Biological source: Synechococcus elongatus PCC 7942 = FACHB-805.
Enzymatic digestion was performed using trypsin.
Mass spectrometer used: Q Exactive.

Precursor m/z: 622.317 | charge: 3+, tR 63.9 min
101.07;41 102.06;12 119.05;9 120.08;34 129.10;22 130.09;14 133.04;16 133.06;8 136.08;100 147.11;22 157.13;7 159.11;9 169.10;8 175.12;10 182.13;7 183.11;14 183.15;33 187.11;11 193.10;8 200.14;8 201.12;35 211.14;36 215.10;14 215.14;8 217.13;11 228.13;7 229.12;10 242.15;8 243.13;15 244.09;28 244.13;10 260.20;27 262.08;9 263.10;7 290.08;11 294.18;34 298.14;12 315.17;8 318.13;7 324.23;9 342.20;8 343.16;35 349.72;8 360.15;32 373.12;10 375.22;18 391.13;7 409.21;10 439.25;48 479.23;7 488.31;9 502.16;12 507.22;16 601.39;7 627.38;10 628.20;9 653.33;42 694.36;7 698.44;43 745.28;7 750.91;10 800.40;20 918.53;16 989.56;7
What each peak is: 102.06 -> a1, 129.10 -> y1-H2O, 130.09 -> y1-NH3, 133.04 -> immonium C(cam), 136.08 -> immonium Y, 147.11 -> y1, 242.15 -> int(LAG), 244.13 -> int(SGV), 260.20 -> y2, 324.23 -> int(PLI), 342.20 -> int(LID), 349.72 -> y6^2, 373.12 -> b3-H2O, 375.22 -> y3, 391.13 -> b3, 439.25 -> int(PLID), 488.31 -> y4, 502.16 -> b4-H2O, 601.39 -> y5, 698.44 -> y6, 745.28 -> b7-H2O, 918.53 -> y8, 989.56 -> y9
Leading candidate: ETC[Carbamidomethyl]ESGVLAGYPLIDIK (confident)
PTMs: carbamidomethylation on C3 | Molecular formula: C82H133N19O28S | Calculated monoisotopic mass: 1863.9288 Da | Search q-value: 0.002 | Source protein: Elongation factor G (fusA, Q31PV4) | Location: 547-563 | Organism: Synechococcus elongatus